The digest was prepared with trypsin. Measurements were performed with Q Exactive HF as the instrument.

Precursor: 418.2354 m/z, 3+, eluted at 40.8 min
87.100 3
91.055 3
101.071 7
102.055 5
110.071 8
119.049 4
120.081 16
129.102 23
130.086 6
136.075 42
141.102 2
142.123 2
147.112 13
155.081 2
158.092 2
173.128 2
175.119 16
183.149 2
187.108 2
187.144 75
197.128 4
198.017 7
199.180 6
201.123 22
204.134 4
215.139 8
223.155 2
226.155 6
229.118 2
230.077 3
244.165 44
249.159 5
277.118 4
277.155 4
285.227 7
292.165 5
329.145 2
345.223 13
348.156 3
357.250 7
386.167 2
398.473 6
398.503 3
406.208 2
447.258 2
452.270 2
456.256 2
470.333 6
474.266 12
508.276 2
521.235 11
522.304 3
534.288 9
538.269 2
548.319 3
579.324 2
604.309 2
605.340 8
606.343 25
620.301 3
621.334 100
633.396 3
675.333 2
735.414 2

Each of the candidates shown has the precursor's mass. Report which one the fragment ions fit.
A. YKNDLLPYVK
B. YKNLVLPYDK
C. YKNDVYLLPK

Candidate C: YKNDVYLLPK.

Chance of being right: 0.99
Fragment matches:
147.112	y1
244.165	y2
357.250	y3
470.333	y4
633.396	y5
292.165	b2
406.208	b3
521.235	b4
620.301	b5
129.102	y1-H2O
130.086	y1-NH3
226.155	y2-H2O
329.145	internal-NDV
136.075	imm(Y)